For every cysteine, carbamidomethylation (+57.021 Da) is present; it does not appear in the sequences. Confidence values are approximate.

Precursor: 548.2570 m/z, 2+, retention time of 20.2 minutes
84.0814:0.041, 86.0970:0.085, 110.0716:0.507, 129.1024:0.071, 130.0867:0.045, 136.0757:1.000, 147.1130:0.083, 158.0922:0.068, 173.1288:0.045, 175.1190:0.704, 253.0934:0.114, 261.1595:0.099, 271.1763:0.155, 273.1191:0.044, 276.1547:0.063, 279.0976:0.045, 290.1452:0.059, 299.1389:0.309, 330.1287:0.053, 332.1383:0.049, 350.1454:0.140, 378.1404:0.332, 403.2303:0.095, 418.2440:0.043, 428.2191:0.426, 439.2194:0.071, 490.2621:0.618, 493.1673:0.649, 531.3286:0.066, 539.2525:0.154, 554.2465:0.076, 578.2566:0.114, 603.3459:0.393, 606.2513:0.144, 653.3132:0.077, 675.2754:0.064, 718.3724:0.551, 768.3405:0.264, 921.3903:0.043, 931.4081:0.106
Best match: [-17.0265]-QEHDISLDR [99%]
Chemical formula: C45H70N14O18
Bond coverage: 7 of 8
Residues whose order the peaks leave open: Q1-E2
Fragment matches: 175.1190 [y1] | 290.1452 [y2] | 403.2303 [y3] | 490.2621 [y4] | 603.3459 [y5] | 718.3724 [y6] | 428.2191 [y7++] | 378.1404 [b3] | 493.1673 [b4] | 606.2513 [b5] | 921.3903 [b8] | 158.0922 [y1-NH3] | 273.1191 [y2-NH3] | 675.2754 [b6-H2O] | 350.1454 [a3] | 578.2566 [a5] | 539.2525 [p-H2O++] | 253.0934 [HD internal] | 86.0970 [L/I immonium] | 110.0716 [H immonium]

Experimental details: Taxon: Homo sapiens. Sample details: run type: fraction series; strain: Hep3B; material: cells; health: hepatocellular carcinoma; method: Q Exactive, data-dependent LC-MS/MS; fraction: fraction 16. Frag. method: HCD.